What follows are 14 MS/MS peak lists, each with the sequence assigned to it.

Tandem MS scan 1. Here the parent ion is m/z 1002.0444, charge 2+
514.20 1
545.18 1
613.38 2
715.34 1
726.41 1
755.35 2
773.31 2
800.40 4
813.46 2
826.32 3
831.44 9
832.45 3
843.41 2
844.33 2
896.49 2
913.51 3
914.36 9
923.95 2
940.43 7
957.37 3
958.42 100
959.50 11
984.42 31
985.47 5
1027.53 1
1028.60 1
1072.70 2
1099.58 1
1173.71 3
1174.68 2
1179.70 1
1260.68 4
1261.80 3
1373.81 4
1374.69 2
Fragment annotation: y8 831.44 | y9 +K 959.50 | y11 +TI 1173.71 | y12 +S 1260.68 | y13 +L 1373.81 | y17++ 923.95 | b7-NH3 726.41 | b9-H2O 913.51 | b9-NH3 914.36 | b10-NH3 1027.53 | y8 isotope 832.45 | y11 isotope 1174.68 | y12 isotope 1261.80 | y13 isotope 1374.69
Call: VGPYNVLSTIKPVASSENK
Confidence in the match: probable
Intensity explained: 24%; Protein: General transcription and DNA repair factor IIH subunit TFB1 (TFB1, P32776)

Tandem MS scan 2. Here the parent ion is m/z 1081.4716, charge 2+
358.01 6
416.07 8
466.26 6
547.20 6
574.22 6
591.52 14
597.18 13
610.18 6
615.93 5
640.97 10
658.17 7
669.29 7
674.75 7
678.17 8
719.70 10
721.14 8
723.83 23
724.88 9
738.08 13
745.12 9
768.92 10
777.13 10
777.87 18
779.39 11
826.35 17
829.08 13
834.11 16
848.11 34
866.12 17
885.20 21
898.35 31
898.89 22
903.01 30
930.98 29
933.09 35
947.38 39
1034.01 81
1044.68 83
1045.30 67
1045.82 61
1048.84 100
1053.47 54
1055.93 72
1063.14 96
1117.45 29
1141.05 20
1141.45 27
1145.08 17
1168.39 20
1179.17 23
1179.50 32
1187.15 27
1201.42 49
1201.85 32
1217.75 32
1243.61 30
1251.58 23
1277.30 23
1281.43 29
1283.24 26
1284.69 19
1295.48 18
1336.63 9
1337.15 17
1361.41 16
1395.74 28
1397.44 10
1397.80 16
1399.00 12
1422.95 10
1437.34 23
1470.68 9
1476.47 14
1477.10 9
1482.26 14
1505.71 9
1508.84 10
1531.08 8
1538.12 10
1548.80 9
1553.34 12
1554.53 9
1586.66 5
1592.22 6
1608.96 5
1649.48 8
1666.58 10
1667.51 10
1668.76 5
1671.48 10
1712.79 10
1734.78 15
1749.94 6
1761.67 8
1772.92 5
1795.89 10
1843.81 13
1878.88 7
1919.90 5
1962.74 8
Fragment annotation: y8 885.20 | y11 +PAD 1168.39 | b15 1666.58 | b16 +E 1795.89 | b5-NH3 547.20 | b15 isotope 1667.51
Call: LMFGDDNSNPADYLLEFGSG
Confidence in the match: probable
Intensity explained: 4%; Protein: Retrograde regulation protein 3 (RTG3, P38165)

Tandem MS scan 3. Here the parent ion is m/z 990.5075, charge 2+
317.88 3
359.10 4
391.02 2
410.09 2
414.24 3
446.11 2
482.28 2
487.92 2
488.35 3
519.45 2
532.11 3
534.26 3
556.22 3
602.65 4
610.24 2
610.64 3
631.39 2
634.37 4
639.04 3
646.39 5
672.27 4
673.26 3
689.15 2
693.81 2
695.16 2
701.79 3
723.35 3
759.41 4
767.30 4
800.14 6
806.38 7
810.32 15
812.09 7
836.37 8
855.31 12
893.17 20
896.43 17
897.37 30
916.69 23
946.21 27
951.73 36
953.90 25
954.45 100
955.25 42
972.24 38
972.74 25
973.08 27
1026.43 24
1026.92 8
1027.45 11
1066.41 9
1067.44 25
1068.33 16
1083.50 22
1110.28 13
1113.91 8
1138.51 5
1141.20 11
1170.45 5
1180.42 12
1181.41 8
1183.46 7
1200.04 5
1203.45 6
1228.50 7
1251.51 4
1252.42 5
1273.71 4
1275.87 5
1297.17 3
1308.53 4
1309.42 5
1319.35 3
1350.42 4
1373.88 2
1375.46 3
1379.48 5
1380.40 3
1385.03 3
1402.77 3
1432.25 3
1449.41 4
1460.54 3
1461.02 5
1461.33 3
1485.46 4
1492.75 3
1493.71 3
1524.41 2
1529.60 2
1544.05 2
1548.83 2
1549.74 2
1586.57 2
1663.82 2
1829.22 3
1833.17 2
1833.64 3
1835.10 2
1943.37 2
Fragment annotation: y5 532.11 | y6 +Y 695.16 | y7 +D 810.32 | y8 +S 897.37 | y9 +G 954.45 | y10 +L 1067.44 | y10++ 534.26 | y11 +L 1180.42 | y12 +Q 1308.53 | y14 +LA 1492.75 | b3 +NMI 359.10 | b6 +ELA 672.27 | b9 +QLL 1026.43 | b10 +G 1083.50 | b11 +S 1170.45 | b14 +DYT 1549.74 | b15 +N 1663.82 | y4-NH3 414.24 | b8-NH3 896.43 | b10-NH3 1066.41 | y9 isotope 955.25 | y10 isotope 1068.33 | y11 isotope 1181.41 | y14 isotope 1493.71
Call: NMIELAQLLGSDYTNGLK
Confidence in the match: secure
Intensity explained: 42%; Protein: DNA repair protein RAD2 (RAD2, P07276)

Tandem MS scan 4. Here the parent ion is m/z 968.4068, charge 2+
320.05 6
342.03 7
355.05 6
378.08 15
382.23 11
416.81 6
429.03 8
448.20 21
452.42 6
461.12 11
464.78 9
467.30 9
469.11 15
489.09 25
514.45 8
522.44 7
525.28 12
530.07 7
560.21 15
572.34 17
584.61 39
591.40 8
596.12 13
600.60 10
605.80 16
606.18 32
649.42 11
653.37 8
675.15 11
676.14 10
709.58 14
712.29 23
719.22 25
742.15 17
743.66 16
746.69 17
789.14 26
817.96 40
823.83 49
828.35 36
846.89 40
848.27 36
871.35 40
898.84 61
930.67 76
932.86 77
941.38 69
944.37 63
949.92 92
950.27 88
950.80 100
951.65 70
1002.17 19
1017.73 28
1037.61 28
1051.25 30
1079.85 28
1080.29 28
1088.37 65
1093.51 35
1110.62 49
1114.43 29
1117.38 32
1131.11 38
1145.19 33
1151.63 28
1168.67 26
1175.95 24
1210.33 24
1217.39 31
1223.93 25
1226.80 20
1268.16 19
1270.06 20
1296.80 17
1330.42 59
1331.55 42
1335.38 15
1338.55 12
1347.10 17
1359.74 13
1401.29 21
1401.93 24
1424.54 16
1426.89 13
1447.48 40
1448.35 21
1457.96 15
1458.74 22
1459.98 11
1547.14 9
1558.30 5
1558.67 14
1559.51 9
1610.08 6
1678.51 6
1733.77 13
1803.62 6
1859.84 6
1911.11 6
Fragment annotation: y3 +DDE 378.08 | y5 +DI 606.18 | y6 +L 719.22 | y7 +E 848.27 | y12 1447.48 | b4 489.09 | b9 1088.37 | b10 +E 1217.39 | b11 +L 1330.42 | b13 +DI 1558.67 | b8-H2O 941.38 | a4 461.12 | b11 isotope 1331.55 | y12 isotope 1448.35 | b13 isotope 1559.51
Call: MEDLPEMIEELDIDDE
Confidence in the match: probable
Intensity explained: 19%; Protein: Glycerol-3-phosphate dehydrogenase [NAD(+)] 2, mitochondrial (GPD2, P41911)

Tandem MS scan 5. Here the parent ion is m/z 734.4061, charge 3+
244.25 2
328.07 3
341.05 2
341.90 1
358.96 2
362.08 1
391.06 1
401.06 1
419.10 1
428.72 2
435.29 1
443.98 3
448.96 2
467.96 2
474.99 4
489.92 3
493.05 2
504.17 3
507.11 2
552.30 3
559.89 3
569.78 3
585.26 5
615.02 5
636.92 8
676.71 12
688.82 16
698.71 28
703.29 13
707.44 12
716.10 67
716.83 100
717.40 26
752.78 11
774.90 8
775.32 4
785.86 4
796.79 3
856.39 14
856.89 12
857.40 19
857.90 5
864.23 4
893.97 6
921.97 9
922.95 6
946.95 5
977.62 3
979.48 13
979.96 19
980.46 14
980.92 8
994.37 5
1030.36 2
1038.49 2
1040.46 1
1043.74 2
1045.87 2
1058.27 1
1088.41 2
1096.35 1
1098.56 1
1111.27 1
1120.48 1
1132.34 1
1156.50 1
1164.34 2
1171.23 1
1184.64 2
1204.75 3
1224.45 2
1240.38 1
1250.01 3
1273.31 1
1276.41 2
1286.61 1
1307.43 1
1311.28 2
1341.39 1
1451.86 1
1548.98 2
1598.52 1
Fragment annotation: y12++ 717.40 | y13++ +D 774.90 | y14++ +Y 856.39 | y15++ +M 921.97 | y16++ +D 979.96 | b12++ 676.71
Call: SGVDMYDPLFLLLLIIHNK
Confidence in the match: probable
Intensity explained: 16%; Protein: Nucleolar pre-ribosomal-associated protein 1 (URB1, P34241)

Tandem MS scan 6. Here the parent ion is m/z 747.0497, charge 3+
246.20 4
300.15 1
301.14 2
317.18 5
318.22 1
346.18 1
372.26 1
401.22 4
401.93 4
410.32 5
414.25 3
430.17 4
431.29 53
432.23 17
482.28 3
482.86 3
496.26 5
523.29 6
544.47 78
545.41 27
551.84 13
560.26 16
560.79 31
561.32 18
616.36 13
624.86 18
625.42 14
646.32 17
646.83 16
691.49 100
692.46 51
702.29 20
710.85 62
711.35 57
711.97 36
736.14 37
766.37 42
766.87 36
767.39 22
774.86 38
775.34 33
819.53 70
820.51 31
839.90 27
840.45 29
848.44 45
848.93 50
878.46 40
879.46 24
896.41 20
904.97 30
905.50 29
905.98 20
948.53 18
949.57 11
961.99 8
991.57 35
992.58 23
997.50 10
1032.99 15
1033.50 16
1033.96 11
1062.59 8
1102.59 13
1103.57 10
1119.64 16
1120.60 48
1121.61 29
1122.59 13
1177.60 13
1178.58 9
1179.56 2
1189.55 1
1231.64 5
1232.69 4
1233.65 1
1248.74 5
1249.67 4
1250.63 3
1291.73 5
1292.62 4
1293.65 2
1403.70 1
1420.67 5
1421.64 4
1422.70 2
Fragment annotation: y6 616.36 | y10 1119.64 | y10++ 560.26 | b9 1120.60 | b10 +L 1233.65 | y10-NH3 or b9-H2O 1102.59 | b9 isotope 1121.61
Call: NEFLEIC(+57.02)TILETC(+57.02)GLVSIK
Confidence in the match: probable
Intensity explained: 8%; Protein: Cell division control protein 6 (CDC6, P09119)

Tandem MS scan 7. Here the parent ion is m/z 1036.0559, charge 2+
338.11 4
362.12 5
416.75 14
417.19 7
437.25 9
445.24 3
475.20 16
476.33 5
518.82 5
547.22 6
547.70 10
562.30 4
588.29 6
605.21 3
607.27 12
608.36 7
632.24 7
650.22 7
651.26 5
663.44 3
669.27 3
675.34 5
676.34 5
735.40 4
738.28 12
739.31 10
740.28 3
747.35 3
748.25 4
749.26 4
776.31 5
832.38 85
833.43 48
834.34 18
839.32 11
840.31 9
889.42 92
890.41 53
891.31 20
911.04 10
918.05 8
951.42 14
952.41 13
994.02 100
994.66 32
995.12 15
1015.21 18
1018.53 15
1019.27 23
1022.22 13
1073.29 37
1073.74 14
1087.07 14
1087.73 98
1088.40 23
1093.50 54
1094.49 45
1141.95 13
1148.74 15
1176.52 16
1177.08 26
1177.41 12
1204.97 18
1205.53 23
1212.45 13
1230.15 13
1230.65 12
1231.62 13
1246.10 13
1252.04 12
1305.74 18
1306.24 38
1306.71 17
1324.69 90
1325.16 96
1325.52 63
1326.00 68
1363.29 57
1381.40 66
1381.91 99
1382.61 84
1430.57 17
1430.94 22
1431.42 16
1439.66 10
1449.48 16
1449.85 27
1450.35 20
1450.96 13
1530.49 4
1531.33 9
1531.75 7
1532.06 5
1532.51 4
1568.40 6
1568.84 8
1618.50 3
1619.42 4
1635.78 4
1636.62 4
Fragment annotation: y2 +YR 338.11 | y3 +V 437.25 | y5 +GL 607.27 | y6 +M 738.28 | y8 +NV 951.42 | y11 +LFL 1324.69 | b6 747.35 | a5 605.21 | a7 832.38 | a11 1305.74
Call: LYQDLNLFLNVMGLVYR
Confidence in the match: probable
Intensity explained: 12%; Protein: Deadenylation-dependent mRNA-decapping factor PAT1 (PAT1, P25644)

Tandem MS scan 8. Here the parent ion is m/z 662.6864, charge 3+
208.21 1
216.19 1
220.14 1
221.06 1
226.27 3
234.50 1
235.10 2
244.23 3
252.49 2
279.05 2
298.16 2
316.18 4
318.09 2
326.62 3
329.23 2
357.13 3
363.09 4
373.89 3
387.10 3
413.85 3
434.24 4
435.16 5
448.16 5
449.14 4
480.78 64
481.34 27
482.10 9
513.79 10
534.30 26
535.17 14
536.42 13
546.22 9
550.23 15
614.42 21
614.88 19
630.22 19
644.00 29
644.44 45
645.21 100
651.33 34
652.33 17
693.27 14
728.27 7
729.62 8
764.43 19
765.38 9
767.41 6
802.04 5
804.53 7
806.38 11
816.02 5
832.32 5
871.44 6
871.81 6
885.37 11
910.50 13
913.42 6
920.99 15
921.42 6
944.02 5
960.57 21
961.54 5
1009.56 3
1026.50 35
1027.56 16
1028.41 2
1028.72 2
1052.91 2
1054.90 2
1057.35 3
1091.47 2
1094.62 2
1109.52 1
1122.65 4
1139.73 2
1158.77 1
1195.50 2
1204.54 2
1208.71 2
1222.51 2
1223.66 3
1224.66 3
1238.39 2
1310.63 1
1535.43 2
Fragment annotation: y2 +PK 244.23 | y5 +FPY 651.33 | y6 +L 764.43 | y8 +PV 960.57 | y8++ 480.78 | b7 913.42 | b8 +L 1026.50 | b8++ 513.79 | b10 +PV 1222.51 | b10-H2O 1204.54 | a7 885.37 | y6 isotope 765.38 | y8 isotope 961.54 | b8 isotope 1027.56
Call: MKFYIDDLPVLFPYPK
Confidence in the match: probable
Intensity explained: 29%; Protein: General transcription and DNA repair factor IIH helicase subunit XPD/RAD3 (RAD3, P06839)

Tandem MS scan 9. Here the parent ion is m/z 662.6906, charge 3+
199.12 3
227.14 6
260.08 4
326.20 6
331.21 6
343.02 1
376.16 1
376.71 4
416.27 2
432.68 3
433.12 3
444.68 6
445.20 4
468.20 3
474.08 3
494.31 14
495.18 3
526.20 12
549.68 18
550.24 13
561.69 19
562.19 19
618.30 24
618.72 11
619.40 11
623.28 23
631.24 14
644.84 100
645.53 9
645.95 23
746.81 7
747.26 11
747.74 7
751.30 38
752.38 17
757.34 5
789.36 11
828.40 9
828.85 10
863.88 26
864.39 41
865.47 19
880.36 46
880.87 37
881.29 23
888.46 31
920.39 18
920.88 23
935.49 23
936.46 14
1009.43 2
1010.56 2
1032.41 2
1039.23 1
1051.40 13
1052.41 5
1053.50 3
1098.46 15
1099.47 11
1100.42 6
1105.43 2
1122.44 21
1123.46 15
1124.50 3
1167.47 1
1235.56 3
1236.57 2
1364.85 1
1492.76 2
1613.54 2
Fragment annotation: y2 +LK 260.08 | y3 +A 331.21 | y4 +Y 494.31 | y5 +E 623.28 | y6 +Q 751.30 | y7 +L 864.39 | y7++ 432.68 | y8 +A 935.49 | y8++ 468.20 | y9 +Y 1098.46 | y9++ 549.68 | y13++ 757.34 | y15++ +VF 880.36 | b2 +II 227.14 | b3 +V 326.20 | b7 789.36 | b8 +V 888.46 | b8++ 444.68 | b9 +Y 1051.40 | b9++ 526.20 | b10 +A 1122.44 | b10++ 561.69 | b11 +L 1235.56 | b11++ 618.30 | b13 +QE 1492.76 | b13++ 747.26 | b14++ +Y 828.85 | b15++ +A 863.88 | b16++ +L 920.88 | b10-NH3 1105.43 | a2 199.12 | y4 isotope 495.18 | y6 isotope 752.38 | y7 isotope 865.47 | y8 isotope 936.46 | b9 isotope 1052.41 | y9 isotope 1099.47 | b10 isotope 1123.46 | b11 isotope 1236.57
Call: IIVFSDNVYALQEYALK
Confidence in the match: secure
Intensity explained: 62%; Protein: General transcription and DNA repair factor IIH helicase/translocase subunit XPB/SSL2 (SSL2, Q00578)

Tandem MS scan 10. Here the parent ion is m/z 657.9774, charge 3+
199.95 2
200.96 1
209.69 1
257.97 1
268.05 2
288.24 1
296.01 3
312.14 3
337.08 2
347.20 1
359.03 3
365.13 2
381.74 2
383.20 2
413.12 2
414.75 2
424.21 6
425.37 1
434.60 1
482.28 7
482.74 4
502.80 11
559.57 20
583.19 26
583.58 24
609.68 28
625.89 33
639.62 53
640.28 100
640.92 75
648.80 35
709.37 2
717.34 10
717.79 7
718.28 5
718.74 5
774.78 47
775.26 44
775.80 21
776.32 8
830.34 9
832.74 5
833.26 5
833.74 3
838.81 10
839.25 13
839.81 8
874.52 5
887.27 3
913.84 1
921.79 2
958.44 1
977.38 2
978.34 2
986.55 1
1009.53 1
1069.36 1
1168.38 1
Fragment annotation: y15++ 774.78 | y16++ +Q 839.25 | y16+++ 559.57 | y17++ +A 874.52 | y17+++ 583.58 | b4 424.21 | b18+++ 609.68 | a3 268.05 | y16-NH3++ or y16-H2O++ 830.34 | b4 isotope 425.37
Call: (-17.03)-QLAQDQMSTTGSNSAGHKK
Confidence in the match: probable
Intensity explained: 23%; Protein: Clustered mitochondria protein 1 (CLU1, Q03690)

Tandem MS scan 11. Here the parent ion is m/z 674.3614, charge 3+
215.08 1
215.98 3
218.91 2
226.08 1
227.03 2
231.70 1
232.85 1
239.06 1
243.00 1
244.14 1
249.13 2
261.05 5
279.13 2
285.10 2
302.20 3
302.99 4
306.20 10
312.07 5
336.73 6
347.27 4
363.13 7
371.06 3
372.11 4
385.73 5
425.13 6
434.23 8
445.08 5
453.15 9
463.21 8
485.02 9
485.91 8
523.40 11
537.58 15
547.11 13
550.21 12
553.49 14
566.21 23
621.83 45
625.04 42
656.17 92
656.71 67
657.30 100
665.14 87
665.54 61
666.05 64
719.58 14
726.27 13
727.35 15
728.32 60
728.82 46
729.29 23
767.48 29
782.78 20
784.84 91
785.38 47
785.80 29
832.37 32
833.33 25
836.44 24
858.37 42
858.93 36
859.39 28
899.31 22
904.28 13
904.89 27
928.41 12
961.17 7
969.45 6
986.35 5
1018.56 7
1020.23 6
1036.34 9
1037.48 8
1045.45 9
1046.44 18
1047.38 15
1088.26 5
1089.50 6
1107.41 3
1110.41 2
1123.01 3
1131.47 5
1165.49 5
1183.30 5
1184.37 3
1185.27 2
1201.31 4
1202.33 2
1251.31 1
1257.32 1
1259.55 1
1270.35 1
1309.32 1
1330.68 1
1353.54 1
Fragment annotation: y3 +PVR 371.06 | y4 +N 485.02 | y7 +PLH 832.37 | y10 +NGQ 1131.47 | y11 +Q 1259.55 | y13++ +VP 728.32 | y14++ +L 784.84 | y15++ +F 858.37 | y16+++ +F 621.83 | b3 +TGF 306.20 | b4 +F 453.15 | b6 +LV 665.14 | b9-H2O 986.35 | a4 425.13 | b5 or y10++ 566.21
Call: TGFFLVPQNGQPLHNPVR
Confidence in the match: secure
Intensity explained: 27%; Protein: Protein SAN1 (SAN1, P22470)

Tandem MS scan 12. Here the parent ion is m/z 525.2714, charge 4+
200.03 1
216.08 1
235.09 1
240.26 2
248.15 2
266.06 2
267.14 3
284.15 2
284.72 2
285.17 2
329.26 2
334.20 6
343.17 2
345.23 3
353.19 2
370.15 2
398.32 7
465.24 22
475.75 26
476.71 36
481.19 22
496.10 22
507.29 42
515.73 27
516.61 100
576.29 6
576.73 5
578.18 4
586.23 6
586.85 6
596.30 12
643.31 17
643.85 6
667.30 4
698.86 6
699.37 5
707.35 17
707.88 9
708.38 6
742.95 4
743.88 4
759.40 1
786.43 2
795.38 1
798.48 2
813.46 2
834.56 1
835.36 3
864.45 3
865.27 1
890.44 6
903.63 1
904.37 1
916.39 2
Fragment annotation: y3 +VAR 345.23 | y8++ 465.24 | y11++ +NNQ 643.31 | y12++ +Q 707.35 | y13++ +A 742.95 | b6++ 343.17 | b3-NH3 370.15 | b5-H2O 596.30 | b6-H2O 667.30
Call: EKEQVAQNNQAQKEQVAR
Confidence in the match: probable
Intensity explained: 18%; Protein: Putative ATP-dependent RNA helicase YLR419W (YLR419W, Q06698)

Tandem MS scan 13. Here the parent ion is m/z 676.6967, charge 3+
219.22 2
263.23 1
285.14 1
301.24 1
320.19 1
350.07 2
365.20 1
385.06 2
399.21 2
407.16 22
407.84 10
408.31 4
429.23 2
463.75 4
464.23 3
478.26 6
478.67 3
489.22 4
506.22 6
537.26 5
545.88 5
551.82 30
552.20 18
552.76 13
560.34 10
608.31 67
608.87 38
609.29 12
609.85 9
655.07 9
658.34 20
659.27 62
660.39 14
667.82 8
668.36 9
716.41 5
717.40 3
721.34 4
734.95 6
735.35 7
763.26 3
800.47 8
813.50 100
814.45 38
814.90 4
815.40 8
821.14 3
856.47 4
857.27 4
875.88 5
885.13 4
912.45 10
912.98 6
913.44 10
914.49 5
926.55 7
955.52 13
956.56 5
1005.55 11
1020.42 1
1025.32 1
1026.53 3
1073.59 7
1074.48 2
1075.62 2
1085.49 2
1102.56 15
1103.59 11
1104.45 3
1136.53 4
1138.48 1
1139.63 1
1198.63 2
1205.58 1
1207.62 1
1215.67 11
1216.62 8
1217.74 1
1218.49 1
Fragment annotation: y5 560.34 | y6 +V 659.27 | y7 +G 716.41 | y8 +P 813.50 | y8++ 407.16 | y9 +L 926.55 | y9++ 463.75 | y10 +F 1073.59 | y10++ 537.26 | b9 856.47 | b10 +V 955.52 | b10++ 478.26 | b11 +F 1102.56 | b11++ 551.82 | b12 +L 1215.67 | b12++ 608.31 | y6 isotope 660.39 | y8 isotope 814.45 | b10 isotope 956.56 | y10 isotope 1074.48 | b11 isotope 1103.59 | b12 isotope 1216.62
Call: AANDNGSIIVFLPGVGEINK
Confidence in the match: probable
Intensity explained: 59%; Protein: Putative ATP-dependent RNA helicase YLR419W (YLR419W, Q06698)

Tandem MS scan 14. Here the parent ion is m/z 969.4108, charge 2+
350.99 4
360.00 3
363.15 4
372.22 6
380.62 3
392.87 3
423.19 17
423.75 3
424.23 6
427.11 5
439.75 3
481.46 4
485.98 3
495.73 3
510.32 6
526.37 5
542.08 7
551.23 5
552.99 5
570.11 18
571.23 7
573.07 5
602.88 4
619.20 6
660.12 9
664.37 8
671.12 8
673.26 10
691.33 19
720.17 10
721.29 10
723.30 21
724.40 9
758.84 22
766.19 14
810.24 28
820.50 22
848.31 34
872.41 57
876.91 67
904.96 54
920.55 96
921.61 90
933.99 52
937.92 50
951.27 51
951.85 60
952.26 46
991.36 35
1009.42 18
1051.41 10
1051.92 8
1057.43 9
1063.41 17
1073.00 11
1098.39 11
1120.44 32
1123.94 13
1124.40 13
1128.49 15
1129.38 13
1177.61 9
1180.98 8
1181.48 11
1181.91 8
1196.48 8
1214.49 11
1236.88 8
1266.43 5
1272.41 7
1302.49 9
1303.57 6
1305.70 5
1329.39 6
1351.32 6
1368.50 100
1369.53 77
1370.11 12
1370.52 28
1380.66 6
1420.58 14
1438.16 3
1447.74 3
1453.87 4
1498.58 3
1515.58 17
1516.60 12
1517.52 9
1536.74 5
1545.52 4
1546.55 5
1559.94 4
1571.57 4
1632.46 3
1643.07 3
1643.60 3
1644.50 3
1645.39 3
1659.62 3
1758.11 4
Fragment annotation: y6 723.30 | y7 +S 810.24 | y9 +AQ 1009.42 | y10 +D 1124.40 | y12 +PF 1368.50 | y13 +F 1515.58 | y14 +Q 1643.60 | b3 +YMQ 423.19 | b4 +F 570.11 | b9 1128.49 | b11 +SN 1329.39 | b13 +TD 1545.52 | b14 +S 1632.46 | y13-NH3 1498.58 | b4-NH3 552.99 | a4 542.08 | b4 isotope 571.23 | y6 isotope 724.40 | b9 isotope 1129.38 | y12 isotope 1369.53 | y13 isotope 1516.60 | y14 isotope 1644.50
Call: YMQFPFDAQSNTDSMR
Confidence in the match: secure
Intensity explained: 25%; Protein: Nonsense-mediated mRNA decay factor EBS1 (EBS1, Q03466)

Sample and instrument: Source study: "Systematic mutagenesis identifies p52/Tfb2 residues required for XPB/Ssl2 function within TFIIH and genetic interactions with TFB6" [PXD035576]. Species of origin: Saccharomyces cerevisiae. Peptides were generated by digestion with trypsin. Mass spectrometer used: Orbitrap Eclipse. Low-resolution MS/MS; allow 0.5 m/z on fragment masses.